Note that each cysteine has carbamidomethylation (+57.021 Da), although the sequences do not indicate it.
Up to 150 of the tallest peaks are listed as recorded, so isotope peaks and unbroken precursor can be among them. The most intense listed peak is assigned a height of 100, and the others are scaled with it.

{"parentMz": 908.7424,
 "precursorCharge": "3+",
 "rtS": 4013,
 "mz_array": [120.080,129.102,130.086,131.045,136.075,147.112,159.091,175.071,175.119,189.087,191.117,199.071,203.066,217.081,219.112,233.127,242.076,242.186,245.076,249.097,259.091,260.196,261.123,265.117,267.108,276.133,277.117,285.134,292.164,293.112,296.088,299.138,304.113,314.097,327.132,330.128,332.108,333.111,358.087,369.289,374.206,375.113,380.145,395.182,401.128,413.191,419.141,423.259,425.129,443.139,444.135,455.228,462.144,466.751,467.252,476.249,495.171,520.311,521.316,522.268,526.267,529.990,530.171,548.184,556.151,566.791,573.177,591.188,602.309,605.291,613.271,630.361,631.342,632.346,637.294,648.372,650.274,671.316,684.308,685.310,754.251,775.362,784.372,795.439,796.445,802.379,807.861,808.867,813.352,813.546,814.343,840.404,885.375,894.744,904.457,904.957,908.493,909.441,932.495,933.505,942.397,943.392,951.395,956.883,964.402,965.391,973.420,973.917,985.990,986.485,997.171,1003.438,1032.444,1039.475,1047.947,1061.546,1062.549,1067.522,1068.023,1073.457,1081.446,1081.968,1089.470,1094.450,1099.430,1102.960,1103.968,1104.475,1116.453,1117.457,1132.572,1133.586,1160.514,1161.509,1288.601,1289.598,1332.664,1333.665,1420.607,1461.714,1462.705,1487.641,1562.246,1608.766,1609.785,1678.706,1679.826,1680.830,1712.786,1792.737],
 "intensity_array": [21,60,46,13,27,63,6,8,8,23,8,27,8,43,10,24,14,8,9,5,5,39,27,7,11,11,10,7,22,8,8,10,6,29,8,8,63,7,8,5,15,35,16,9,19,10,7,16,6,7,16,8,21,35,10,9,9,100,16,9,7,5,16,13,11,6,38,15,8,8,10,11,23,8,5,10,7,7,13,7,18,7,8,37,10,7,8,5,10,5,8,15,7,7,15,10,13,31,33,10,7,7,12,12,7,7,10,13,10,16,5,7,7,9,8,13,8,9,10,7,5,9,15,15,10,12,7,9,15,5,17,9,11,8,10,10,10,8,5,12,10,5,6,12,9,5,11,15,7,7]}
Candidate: (+43.01)-SEDSEYYKAFEEAAEHFQPYIK (near certain)
Formula: C124H170N28O42
Calculated mass: 2723.2027 Da
Precursor error: +1.0 ppm
Cleavages seen: 20 of 21
Source protein: Calsequestrin-2 (CASQ2, O14958)
Protein's organism: Homo sapiens
Precursor neutral mass: 2723.205 Da
Stretches of unproven order: E2-D3
Peak labels: 147.11 = y1 | 260.20 = y2 | 423.26 = y3 | 520.31 = y4 | 648.37 = y5 | 795.44 = y6 | 932.50 = y7 | 466.75 = y7++ | 1061.55 = y8 | 1132.57 = y9 | 566.79 = y9++ | 602.31 = y10++ | 1332.66 = y11 | 1461.71 = y12 | 1608.77 = y13 | 1679.83 = y14 | 840.40 = y14++ | 904.46 = y15++ | 985.99 = y16++ | 1067.52 = y17++ | 131.05 = b1 | 375.11 = b3 | 462.14 = b4 | 591.19 = b5 | 754.25 = b6 | 1116.45 = b9 | 1792.74 = b15 | 965.39 = b16++ | 1102.96 = b18++ | 129.10 = y1-H2O | 130.09 = y1-NH3 | 242.19 = y2-H2O | 631.34 = y5-NH3 | 522.27 = y8-H2O++ | 1288.60 = y21-H2O++ | 242.08 = b2-H2O | 444.14 = b4-H2O | 573.18 = b5-H2O | 1099.43 = b9-NH3 | 956.88 = b16-NH3++ | 1094.45 = b18-NH3++ | 175.07 = int. DS-CO | 189.09 = int. SE-CO | 191.12 = int. AF-CO | 199.07 = int. SE-H2O | 203.07 = int. DS | 217.08 = int. SE | 219.11 = int. AF | 233.13 = int. PY-CO | 245.08 = int. ED | 249.10 = int. EH-H2O | 259.09 = int. EE | 261.12 = int. PY | 265.12 = int. EY-CO | 267.11 = int. EH | 276.13 = int. FQ | 277.12 = int. FE | 285.13 = int. HF | 292.16 = int. YK | 293.11 = int. EY | 299.14 = int. YY-CO | 314.10 = int. EDS-H2O | 327.13 = int. YY | 330.13 = int. EEA | 332.11 = int. EDS | 374.21 = int. PYI | 380.15 = int. SEY | 413.19 = int. HFQ | 455.23 = int. YYK | 476.25 = int. KAFE | 495.17 = int. DSEY | 526.27 = int. YYKA | 120.08 = imm(F) | 136.08 = imm(Y) | 333.11 = int. EDS iso1 | 467.25 = y7++ iso1 | 521.32 = y4 iso1 | 632.35 = y5-NH3 iso1 | 796.45 = y6 iso1 | 904.96 = y15++ iso1 | 933.51 = y7 iso1 | 986.49 = y16++ iso1 | 1062.55 = y8 iso1 | 1068.02 = y17++ iso1 | 1117.46 = b9 iso1 | 1333.67 = y11 iso1 | 1462.71 = y12 iso1 | 1680.83 = y14 iso1

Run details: Origin (species): Homo sapiens. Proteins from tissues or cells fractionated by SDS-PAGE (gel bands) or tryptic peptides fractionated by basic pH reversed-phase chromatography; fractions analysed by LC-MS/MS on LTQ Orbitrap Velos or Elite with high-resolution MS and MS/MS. Sample details: clinical group: histologically normal; time: fetal; material: heart; extract: basic reversed-phase peptide fractionation; method: basic reversed-phase fractionation, LTQ Orbitrap Elite; fraction: 05. The proteins were cleaved with trypsin. Fragmentation = HCD.